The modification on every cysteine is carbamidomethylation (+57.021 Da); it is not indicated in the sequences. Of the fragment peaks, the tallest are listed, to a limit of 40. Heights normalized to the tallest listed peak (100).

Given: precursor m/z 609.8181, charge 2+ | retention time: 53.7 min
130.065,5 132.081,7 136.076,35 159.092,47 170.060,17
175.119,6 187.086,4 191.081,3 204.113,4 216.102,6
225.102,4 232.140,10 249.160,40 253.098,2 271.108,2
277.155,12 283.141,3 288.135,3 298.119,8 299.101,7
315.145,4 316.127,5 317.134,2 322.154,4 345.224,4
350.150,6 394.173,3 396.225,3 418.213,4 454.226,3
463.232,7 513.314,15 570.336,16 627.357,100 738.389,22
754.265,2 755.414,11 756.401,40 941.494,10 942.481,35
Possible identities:
- LYWQ[Deamidated]GGPALGR, 99%
Modifications: deamidation on Q4; Monoisotopic mass: 1217.6193 Da; Cleavages seen: 8 of 10; From protein: CD70 antigen (CD70, P32970); Protein positions: 73-83; Species: Homo sapiens; Observed mass: 1217.622 Da
Fragment annotation: 627.357: y7+, 159.092: imm(W), 249.160: a2+, 756.401: y8+, 136.076: imm(Y), 942.481: y9+, 570.336: y6+, 513.314: y5+, 277.155: b2+, 232.140: y2+, 463.232: b3+, 350.150: internal YW, 175.119: y1+, 316.127: internal WQ[Deamidated], 322.154: internal YW-CO, 345.224: y3+, 283.141: internal GGPA, 288.135: internal WQ[Deamidated]-CO

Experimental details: The biological material was derived from Homo sapiens. Peptides were generated by digestion with trypsin. The experiment used HCD for fragmentation.